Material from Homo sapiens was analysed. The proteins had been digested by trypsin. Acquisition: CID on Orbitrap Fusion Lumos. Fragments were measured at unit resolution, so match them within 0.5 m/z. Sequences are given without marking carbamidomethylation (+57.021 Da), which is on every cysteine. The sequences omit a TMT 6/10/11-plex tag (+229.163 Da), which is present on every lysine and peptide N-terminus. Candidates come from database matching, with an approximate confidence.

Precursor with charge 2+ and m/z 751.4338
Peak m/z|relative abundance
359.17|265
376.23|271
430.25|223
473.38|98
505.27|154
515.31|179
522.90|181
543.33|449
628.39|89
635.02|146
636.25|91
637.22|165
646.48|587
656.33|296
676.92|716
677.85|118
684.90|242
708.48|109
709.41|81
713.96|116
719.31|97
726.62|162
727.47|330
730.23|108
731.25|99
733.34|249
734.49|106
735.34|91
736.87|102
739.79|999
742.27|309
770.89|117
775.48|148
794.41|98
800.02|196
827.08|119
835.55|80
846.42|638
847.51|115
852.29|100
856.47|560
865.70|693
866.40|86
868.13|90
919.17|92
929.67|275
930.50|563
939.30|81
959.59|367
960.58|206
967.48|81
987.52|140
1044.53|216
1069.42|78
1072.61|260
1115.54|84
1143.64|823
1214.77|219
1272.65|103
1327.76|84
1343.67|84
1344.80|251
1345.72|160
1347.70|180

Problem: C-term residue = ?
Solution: R, arginine.

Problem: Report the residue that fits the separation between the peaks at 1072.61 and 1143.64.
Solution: Difference 71.03, in line with alanine (A) (residue mass 71.04).

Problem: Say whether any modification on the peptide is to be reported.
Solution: No, none.

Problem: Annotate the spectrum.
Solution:
359.17,b1+ or y3+
430.25,b2+
515.31,y5+ or a3+
543.33,b3+
628.39,a4+
646.48,y6+
656.33,b4+
727.47,b5+
742.27,prec-H2O++
775.48,y7+
846.42,y8+
847.51,y8+ 13C
856.47,b6+
959.59,y9+
960.58,y9+ 13C
987.52,b7+
1044.53,b8+
1072.61,y10+
1143.64,y11+
1214.77,b10+
1327.76,b11+

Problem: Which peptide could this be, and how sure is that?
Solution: EALLAEMGVAIR - 0.99

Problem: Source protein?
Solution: Kinesin-like protein KIF1B (KIF1B, O60333), residues 506 to 517.

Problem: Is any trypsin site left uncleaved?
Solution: No site was missed.

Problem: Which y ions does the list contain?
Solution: y6, y7, y8, y9, y10 and y11.